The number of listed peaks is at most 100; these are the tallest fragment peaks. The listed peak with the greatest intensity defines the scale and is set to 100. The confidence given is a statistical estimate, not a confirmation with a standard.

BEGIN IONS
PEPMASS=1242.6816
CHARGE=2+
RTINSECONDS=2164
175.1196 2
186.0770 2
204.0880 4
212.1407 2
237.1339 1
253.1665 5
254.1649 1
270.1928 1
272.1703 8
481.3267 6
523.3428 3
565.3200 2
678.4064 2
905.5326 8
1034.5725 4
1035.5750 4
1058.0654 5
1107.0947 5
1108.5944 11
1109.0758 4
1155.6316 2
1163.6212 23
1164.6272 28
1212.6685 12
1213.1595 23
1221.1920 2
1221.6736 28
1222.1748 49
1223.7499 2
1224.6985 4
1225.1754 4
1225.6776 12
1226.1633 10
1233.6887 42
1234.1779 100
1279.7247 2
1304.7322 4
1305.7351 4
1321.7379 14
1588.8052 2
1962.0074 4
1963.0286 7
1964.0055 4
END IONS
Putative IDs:
1. LRPRPYLPNVDEEVQIGHVPR (confidence 99%)
Modified residues: none; Error: +3.6 ppm; Share of listed intensity explained: 47%; Backbone bonds with an ion: 10 of 20; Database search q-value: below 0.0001; Protein: Fibronectin (Fn1, P11276); Species: Mus musculus; Residues the ladder does not order: L1-R2, P3-R4, P5-L7, P8-D11, V14-Q15, G17-V19
What each peak is:
175.1196 → y1+
237.1339 → internal-HV
253.1665 → b2-NH3+
270.1928 → b2+
272.1703 → y2+
523.3428 → b4+
565.3200 → y5+
678.4064 → y6+
905.5326 → y8+
1034.5725 → y9+
1035.5750 → y9+ isotope
1107.0947 → b19++
1155.6316 → b20++
1163.6212 → y10+
1164.6272 → y10+ isotope
1234.1779 → p-NH3++
1321.7379 → b11+
1588.8052 → y14+
1962.0074 → y17+

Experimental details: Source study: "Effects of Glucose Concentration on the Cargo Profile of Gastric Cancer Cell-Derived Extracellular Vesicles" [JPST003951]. This one is from Mus musculus. Recorded for this sample: strain: GAN-KP gastric cancer cells; material: extracellular vesicles from conditioned medium. Digestion was done with trypsin. The instrument in this experiment was Q Exactive.